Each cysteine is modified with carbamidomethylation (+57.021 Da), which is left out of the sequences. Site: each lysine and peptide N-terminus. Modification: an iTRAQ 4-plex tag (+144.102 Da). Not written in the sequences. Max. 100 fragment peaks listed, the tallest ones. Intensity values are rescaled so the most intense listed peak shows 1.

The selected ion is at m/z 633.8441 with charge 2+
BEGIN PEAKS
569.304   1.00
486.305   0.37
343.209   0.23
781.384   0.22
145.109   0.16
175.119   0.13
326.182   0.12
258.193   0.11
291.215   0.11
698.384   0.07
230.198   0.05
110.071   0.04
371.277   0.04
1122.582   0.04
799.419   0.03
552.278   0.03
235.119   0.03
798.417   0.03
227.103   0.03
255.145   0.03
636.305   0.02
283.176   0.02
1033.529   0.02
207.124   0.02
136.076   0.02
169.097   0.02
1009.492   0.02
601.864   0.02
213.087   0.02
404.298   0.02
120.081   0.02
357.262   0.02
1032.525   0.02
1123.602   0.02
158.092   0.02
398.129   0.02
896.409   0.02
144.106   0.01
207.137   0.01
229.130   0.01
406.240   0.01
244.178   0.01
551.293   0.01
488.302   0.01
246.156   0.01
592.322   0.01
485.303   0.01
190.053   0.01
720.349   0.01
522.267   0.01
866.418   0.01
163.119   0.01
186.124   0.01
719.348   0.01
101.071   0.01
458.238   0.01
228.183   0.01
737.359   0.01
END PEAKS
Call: LLDPDPEPAR, 99%
Modifications: only the fixed ones; Elemental formula: C53[13C]3H91N14[15N]O18; Calculated monoisotopic mass: 1265.6738 Da; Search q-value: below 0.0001; Protein match: Leucine rich repeat containing 37A (Lrrc37a, B1AWG4); Residues: 1785-1794; Organism: Mus musculus; Observed mass: 1265.674 Da; Residues whose order the peaks leave open: P4-D5, P6-E7
Fragment ions: 569.304 [y5]; 486.305 [b3]; 343.209 [y3]; 781.384 [y7]; 145.109 [whole tag]; 175.119 [y1]; 326.182 [y3-17]; 258.193 [b1]; 698.384 [b5]; 230.198 [a1]; 371.277 [b2]; 552.278 [y5-17]; 227.103 [int. PE]; 169.097 [int. PA]; 1009.492 [y9]; 213.087 [int. DP]; 158.092 [y1-17]; 896.409 [y8]; 229.130 [y2-17]; 551.293 [y5-18]; 246.156 [y2]

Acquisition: Species sampled: Mus musculus. For digestion, trypsin was used. Instrument for these spectra: Q Exactive.